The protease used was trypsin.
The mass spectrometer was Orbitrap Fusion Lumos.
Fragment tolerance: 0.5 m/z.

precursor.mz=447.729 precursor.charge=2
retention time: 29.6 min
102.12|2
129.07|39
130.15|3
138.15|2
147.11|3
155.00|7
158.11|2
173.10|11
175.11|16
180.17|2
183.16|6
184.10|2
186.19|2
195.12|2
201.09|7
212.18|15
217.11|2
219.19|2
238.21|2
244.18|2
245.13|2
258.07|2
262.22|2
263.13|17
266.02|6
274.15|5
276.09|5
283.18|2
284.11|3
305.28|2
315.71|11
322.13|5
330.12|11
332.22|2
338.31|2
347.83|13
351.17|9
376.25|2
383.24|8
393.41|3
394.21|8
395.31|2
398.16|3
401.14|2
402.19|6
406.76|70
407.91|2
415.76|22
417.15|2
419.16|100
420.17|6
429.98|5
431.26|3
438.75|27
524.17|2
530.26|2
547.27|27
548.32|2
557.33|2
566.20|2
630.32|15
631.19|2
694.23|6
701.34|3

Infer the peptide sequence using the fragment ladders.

For precursor m/z 447.729 and charge 2+: neutral mass 893.443 Da.

y ions: C-terminus first, starting mass water plus a proton (19.018):
y1 175.11: +156.09 = R
y2 322.13: +147.02 = F
y3 419.16: +97.03 = P
y4 547.27: +128.11 = K/Q
y5 694.23: +146.96 = possibly F, or M(+15.99)
What is left from the last y ion to MH+: 200.22 = a gap (could be A + E, or L/I + S, or T + V, in either order)

These steps get as far as [200.22 Da][146.96 Da](K/Q)PFR, leaving the gaps open.

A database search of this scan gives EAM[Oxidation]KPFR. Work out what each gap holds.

200.22 Da is EA, whose residues add up to 200.080.
146.96 Da is M[Oxidation], whose residues add up to 147.035.
Total: 893.443 Da calculated, 893.443 Da from the precursor.

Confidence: confident
Fragment annotation: 175.11 -> y1; 322.13 -> y2; 419.16 -> y3; 547.27 -> y4; 274.15 -> y4++; 694.23 -> y5; 383.24 -> y6++; 201.09 -> b2; 158.11 -> y1-NH3; 401.14 -> y3-H2O; 402.19 -> y3-NH3; 183.16 -> b2-H2O; 330.12 -> b3-H2O; 102.12 -> a1; 173.10 -> a2; 347.83 -> y5++ or b3; 438.75 -> precursor-H2O++; 420.17 -> y3 isotope; 548.32 -> y4 isotope